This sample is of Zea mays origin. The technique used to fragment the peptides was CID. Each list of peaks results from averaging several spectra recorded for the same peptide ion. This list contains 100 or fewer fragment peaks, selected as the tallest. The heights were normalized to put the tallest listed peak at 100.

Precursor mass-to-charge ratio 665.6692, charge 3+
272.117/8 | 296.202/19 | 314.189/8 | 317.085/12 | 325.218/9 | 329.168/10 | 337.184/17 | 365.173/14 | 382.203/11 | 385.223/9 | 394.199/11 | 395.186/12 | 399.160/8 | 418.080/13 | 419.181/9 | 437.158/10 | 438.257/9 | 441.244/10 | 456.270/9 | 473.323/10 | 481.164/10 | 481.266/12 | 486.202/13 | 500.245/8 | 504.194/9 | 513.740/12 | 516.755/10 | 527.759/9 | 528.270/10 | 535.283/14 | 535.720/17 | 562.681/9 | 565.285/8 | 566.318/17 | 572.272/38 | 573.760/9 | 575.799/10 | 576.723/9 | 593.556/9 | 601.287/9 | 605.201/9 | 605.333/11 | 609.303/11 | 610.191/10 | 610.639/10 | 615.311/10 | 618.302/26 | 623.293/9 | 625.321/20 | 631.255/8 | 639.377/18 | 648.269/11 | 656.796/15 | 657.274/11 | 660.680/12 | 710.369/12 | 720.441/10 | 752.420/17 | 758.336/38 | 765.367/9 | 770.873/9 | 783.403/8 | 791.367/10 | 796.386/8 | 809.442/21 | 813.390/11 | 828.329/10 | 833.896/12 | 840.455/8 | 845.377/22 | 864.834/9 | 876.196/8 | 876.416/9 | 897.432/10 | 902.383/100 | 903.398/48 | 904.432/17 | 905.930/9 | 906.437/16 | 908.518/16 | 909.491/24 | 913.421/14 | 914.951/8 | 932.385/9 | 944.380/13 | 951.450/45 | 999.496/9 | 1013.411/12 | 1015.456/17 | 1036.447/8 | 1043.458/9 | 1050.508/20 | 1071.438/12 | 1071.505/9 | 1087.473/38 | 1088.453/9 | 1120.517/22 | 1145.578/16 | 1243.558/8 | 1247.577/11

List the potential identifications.
AIQGPVVSGVGQGSGEYFSR
Conf.: 0.99
Other contenders: none close

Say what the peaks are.
QGPV internal 382.203; SGEY internal 437.158; y10-NH3++ 535.720; b6 566.318; y4 572.272; y13-H2O++ 656.796; y13-NH3++ 657.274; b8 752.420; y6 758.336; b9 809.442; y16++ 813.390; y7-NH3 828.329; y7 845.377; y18-NH3++ 897.432; y8 902.383; y8 iso1 903.398; y18++ 905.930; y18++ iso1 906.437; b10 908.518; y9-NH3 1013.411; y10 1087.473; y12 1243.558

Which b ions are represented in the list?
b6, b8, b9 and b10.

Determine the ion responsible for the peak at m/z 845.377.
The signal at m/z 845.377 corresponds to y7, namely the last 7 residues (SGEYFSR), charge 1+.